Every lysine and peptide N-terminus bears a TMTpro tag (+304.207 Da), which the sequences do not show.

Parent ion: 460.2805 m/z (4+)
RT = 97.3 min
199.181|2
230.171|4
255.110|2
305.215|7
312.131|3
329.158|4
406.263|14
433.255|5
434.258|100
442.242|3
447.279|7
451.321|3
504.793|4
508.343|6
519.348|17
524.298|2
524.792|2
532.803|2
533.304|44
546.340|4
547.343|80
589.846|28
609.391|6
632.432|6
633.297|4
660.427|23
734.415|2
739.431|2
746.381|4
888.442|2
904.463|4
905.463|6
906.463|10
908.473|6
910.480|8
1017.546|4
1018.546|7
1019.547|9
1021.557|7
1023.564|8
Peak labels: 305.22 (whole tag), 329.16 (int. GDR), 406.26 (a1), 434.26 (b1), 442.24 (int. IGDR), 447.28 (y5²⁺), 451.32 (y1), 504.79 (y6²⁺), 508.34 (y2), 519.35 (a2), 524.30 (y7-H2O²⁺), 524.79 (y7-NH3²⁺), 533.30 (y7²⁺), 547.34 (b2), 589.85 (y8²⁺), 609.39 (y3), 632.43 (a3), 660.43 (b3)
Peptide: ELIIGDRQTGK
Match probability: 99%
PTMs: only the fixed ones; Backbone bonds with an ion: 9 of 10; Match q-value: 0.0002; Stretches of unproven order: R7-Q8

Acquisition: Biological source: Mus musculus. Sample conditions: strain: Ts65Dn x B6C3F1 offspring; material: cerebral cortex synaptic fraction; extract: Triton-insoluble synaptic fraction. Digestion enzyme: trypsin. For these measurements the instrument was Orbitrap Fusion.